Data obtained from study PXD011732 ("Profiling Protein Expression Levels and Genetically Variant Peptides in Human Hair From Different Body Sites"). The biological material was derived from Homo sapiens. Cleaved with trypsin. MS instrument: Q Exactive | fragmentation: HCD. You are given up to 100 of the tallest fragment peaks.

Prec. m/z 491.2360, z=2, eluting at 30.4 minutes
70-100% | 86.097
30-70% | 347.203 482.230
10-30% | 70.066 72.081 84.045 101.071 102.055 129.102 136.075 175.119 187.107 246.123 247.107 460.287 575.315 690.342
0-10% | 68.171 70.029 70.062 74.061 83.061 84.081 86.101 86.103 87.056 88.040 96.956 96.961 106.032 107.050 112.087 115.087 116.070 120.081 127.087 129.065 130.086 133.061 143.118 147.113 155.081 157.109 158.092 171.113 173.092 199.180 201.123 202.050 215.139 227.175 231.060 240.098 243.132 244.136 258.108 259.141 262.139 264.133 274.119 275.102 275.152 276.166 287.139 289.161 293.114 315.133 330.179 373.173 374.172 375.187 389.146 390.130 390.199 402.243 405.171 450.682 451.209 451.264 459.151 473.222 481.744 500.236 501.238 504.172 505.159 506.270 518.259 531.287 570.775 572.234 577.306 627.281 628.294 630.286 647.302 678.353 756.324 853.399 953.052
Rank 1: QYDDIATR
Estimated confidence: confident, 99%
Chemical formula: C41H64N12O16; Precursor error: +1.1 ppm; Bond coverage: 7 of 7; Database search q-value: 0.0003; Measured neutral mass: 980.457 Da
Ions assigned:
86.097,imm. L/I
482.230,precursor-H2O(2+)
347.203,y3
690.342,y6
175.119,y1
460.287,y4
84.045,imm. Q-NH3
101.071,a1
136.075,imm. Y
575.315,y5
264.133,a2
276.166,y2
275.102,b2-NH3
505.159,b4-NH3
158.092,y1-NH3
74.061,imm. T
88.040,imm. D
274.119,b2-H2O
853.399,y7
231.060,int(DD)
504.172,b4-H2O
112.087,imm. R-NH3
390.130,b3-NH3
259.141,y2-NH3
389.146,b3-H2O
173.092,int(AT)
155.081,int(AT-H2O)
157.109,y1-H2O
330.179,y3-NH3